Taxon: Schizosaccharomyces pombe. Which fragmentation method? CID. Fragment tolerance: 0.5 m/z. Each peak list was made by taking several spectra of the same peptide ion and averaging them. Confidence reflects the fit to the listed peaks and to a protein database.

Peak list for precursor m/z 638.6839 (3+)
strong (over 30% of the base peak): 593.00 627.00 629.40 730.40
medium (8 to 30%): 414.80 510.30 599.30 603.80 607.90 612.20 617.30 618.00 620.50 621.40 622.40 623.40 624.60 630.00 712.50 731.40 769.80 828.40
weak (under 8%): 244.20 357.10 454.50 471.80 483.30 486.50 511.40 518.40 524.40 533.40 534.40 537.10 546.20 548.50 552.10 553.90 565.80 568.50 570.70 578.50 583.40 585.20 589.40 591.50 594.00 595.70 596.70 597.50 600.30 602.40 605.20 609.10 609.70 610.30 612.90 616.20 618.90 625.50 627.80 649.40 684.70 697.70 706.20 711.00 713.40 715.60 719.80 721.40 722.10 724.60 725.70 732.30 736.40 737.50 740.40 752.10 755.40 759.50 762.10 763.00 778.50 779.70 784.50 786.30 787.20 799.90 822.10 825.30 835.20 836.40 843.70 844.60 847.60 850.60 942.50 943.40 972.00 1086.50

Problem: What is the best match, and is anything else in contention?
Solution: EFVQLLLENPNYPLPK
How sure: high, 98%
Close rivals: none

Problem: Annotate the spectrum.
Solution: 244.20 is y2, 731.40 is y6, 828.40 is y7, 414.80 is y7^2+, 942.50 is y8, 593.00 is y10^2+, 769.80 is y13^2+, 730.40 is b6, 1086.50 is b9, 599.30 is b5-18 or y5-18, 617.30 is y5 or b5, 732.30 is y6 iso1, 943.40 is y8 iso1